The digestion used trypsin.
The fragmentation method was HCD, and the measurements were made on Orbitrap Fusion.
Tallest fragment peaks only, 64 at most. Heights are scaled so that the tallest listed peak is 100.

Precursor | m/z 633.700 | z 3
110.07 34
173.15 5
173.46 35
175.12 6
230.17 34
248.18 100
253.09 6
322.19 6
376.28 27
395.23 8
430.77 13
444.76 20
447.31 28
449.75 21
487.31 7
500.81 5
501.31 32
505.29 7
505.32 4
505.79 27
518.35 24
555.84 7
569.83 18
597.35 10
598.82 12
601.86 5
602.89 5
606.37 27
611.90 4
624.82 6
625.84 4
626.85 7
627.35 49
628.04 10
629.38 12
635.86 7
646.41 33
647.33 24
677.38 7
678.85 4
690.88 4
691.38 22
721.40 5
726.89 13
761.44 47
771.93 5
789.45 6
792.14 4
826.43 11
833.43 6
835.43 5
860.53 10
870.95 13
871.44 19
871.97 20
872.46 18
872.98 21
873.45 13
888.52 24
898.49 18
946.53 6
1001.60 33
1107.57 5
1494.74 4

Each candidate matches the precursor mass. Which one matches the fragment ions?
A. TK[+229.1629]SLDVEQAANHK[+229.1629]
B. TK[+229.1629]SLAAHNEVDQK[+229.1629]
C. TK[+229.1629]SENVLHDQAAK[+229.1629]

Answer: C

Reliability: highly likely, 90%
Peak annotations: 376.28 -> y1 +K[+229.1629] | 447.31 -> y2 +A | 518.35 -> y3 +A | 646.41 -> y4 +Q | 761.44 -> y5 +D | 898.49 -> y6 +H | 449.75 -> y6^2+ | 677.38 -> y10^2+ | 1001.60 -> b7 | 569.83 -> b8^2+ +H | 627.35 -> b9^2+ +D | 691.38 -> b10^2+ +Q | 726.89 -> b11^2+ +A | 629.38 -> y4-NH3 | 110.07 -> imm H | 230.17 -> tag ion